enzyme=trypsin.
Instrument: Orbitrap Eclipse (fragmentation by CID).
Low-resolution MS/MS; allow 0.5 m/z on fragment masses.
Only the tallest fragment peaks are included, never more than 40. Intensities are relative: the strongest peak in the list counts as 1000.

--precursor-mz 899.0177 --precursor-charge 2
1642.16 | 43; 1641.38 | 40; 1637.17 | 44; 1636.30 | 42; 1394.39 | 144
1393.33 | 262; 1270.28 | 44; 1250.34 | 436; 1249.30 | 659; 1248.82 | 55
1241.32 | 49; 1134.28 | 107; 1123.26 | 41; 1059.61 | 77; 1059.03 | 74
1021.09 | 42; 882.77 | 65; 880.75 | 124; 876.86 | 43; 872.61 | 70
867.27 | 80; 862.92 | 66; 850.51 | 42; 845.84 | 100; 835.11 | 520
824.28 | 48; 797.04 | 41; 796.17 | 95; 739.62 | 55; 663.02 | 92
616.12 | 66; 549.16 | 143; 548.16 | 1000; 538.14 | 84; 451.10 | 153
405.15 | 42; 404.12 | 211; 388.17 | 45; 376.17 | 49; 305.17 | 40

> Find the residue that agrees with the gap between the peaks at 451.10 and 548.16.
Between the peaks lies a gap of 97.06, matching proline (P), for which the residue mass is 97.05.

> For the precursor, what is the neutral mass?
Mass (neutral) 1796.021 Da, computed as (m/z − 1.00728) × 2.

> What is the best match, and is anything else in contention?
(+304.21)-VPDEYIIDPK(+304.21)
Conf.: secure

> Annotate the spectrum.
376.17 (a1), 404.12 (b1), 405.15 (b1 iso1), 451.10 (y1), 548.16 (y2), 549.16 (y2 iso1), 616.12 (b3), 663.02 (y3), 1021.09 (b6), 1134.28 (b7), 1249.30 (b8), 1250.34 (b8 iso1), 1393.33 (y9), 1394.39 (y9 iso1)

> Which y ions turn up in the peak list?
y1, y2, y3 and y9.

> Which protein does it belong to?
DNA ligase (32.95, B6V2K8), residues 154 to 163.

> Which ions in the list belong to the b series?
b1, b3, b6, b7 and b8.

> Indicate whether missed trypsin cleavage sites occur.
No site was missed.